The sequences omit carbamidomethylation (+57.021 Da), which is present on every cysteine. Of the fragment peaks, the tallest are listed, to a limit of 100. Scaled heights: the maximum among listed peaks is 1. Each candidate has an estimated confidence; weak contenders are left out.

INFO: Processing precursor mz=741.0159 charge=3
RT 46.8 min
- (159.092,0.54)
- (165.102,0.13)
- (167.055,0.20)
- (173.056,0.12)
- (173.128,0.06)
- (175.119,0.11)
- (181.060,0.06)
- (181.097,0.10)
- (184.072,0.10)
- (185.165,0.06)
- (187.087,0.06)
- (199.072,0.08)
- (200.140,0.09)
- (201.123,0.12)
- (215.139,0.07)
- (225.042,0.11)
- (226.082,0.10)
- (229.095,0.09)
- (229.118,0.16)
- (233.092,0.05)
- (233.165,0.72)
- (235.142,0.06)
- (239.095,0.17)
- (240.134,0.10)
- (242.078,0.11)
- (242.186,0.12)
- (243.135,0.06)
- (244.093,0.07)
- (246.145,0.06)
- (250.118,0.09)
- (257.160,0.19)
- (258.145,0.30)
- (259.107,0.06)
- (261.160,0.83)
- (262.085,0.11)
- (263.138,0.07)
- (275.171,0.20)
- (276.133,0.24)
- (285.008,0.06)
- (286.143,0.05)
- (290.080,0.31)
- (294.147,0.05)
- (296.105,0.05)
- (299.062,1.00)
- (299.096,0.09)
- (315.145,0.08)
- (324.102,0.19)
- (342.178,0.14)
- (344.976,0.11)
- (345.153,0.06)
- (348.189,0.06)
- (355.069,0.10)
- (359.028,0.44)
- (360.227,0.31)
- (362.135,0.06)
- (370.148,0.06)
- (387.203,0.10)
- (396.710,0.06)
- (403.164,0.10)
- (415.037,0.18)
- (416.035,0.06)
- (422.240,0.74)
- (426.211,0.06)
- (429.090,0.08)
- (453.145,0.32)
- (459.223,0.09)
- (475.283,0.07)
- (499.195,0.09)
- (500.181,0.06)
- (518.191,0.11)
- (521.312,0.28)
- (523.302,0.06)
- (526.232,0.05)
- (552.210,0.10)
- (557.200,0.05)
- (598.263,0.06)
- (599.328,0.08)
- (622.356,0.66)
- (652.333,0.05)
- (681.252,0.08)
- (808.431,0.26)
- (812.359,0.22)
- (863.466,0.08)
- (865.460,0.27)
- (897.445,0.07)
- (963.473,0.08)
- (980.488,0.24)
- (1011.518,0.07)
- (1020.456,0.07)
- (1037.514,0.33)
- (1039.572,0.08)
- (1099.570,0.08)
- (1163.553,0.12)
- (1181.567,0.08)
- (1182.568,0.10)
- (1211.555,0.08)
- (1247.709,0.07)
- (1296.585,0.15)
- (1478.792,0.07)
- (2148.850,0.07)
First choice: FLVYCEIDGSGN(+0.98)GWTVFQK (99%)
PTMs: deamidation on N12 | Chemical formula: C102H145N23O31S | Monoisotopic mass: 2220.0198 Da | Error: +2.8 ppm | Intensity explained: 59% | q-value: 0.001 | Protein match: Fibrinogen gamma chain (FGG, A0A8D1JIK3) | Position in protein: 205-223 | Observed mass: 2220.026 Da
Interpreted peaks: 159.092 -> Imm-W, 173.056 -> internal DG, 173.128 -> internal TV-CO, 201.123 -> internal TV, 215.139 -> internal EI-CO, 229.118 -> internal ID, 233.165 -> a(2), 235.142 -> internal VY-CO, 243.135 -> internal EI, 257.160 -> y(2)-H2O, 258.145 -> y(2)-NH3, 261.160 -> b(2), 262.085 -> internal CE-CO, 263.138 -> internal VY, 275.171 -> y(2), 276.133 -> internal FQ, 290.080 -> internal CE, 296.105 -> internal YC-CO, 324.102 -> internal YC, 345.153 -> internal GWT, 348.189 -> internal TVF, 360.227 -> b(3), 387.203 -> internal WTV, 403.164 -> internal CEI, 422.240 -> y(3), 453.145 -> internal YCE, 518.191 -> internal CEID, 521.312 -> y(4), 552.210 -> internal VYCE, 622.356 -> y(5), 808.431 -> y(6), 812.359 -> b(6), 865.460 -> y(7), 963.473 -> y(8)-NH3, 980.488 -> y(8), 1037.514 -> y(9), 1163.553 -> y(11)-H2O, 1181.567 -> y(11), 1182.568 -> y(11) 13C, 1296.585 -> y(12)

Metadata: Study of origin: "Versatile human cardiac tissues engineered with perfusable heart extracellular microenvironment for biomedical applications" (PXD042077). Sampled organism(s): Sus scrofa domesticus. Protein digestion was performed with trypsin. Fragmentation: HCD; instrument: Q Exactive HF.